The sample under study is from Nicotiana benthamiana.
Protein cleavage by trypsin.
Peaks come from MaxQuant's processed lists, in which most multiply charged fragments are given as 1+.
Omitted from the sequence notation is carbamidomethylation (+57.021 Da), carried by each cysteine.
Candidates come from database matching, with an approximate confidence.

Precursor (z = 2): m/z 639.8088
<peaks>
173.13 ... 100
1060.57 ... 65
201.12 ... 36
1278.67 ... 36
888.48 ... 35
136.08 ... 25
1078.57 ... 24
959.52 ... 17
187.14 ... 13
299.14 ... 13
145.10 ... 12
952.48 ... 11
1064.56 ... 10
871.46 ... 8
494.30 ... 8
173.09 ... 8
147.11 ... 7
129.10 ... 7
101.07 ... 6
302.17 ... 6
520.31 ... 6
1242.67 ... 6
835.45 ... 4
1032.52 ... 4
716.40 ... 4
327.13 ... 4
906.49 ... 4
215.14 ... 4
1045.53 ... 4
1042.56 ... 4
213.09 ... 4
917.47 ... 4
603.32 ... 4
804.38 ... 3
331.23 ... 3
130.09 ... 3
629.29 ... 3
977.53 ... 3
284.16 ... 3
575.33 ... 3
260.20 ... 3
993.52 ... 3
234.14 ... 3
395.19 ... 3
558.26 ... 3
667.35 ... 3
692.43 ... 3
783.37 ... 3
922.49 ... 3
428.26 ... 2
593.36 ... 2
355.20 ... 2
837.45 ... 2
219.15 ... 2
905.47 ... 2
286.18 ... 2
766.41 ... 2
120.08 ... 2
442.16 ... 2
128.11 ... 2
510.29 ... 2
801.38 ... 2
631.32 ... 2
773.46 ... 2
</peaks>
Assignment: YYDAVM[Oxidation]PYLK [90%]
Calculated mass: 1277.6002 Da
Error: +2.2 ppm
Intensity explained: 21%
Bonds covered: 7 of 9
Precursor neutral mass: 1277.603 Da
Residues the ladder does not order: P7-Y8
Matched peaks:
| m/z | ion |
|---|---|
| 129.10 | y1-H2O+ |
| 130.09 | y1-NH3+ |
| 136.08 | imm(Y) |
| 147.11 | y1+ |
| 260.20 | y2+ |
| 299.14 | a2+ |
| 327.13 | b2+ |
| 442.16 | b3+ |
| 520.31 | y4+ |
| 667.35 | y5+ |
| 766.41 | y6+ |
| 773.46 | y7-CH4SO+ |
| 837.45 | y7+ |
| 888.48 | y8-CH4SO+ |
| 952.48 | y8+ |